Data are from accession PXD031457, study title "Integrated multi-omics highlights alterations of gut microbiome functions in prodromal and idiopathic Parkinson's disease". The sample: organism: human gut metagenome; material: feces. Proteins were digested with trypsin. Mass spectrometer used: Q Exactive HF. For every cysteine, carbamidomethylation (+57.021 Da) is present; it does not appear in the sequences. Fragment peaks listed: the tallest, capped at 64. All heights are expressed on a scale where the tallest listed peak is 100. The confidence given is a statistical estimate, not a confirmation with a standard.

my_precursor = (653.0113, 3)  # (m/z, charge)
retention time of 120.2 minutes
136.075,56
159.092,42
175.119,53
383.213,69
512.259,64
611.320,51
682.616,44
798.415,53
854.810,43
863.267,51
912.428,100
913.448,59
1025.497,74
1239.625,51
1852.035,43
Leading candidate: LAQYELTLLDWVEAHR
How sure: 90%
Also possible: none found
Mods: none | Theoretical neutral mass: 1956.0105 Da | Precursor mass error: +0.8 ppm | Share of listed intensity explained: 73% | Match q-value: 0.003 | Precursor neutral mass: 1956.012 Da | Order not fixed by the main ion series: L1-L6, T7-L8, D10-W11, A14-H15
Labelled peaks: 175.119 y1 | 383.213 y3 | 512.259 y4 | 611.320 y5 | 912.428 y7 | 1025.497 y8 | 1239.625 y10 | 913.448 y15-H2O++ | 136.075 Imm-Y | 159.092 Imm-W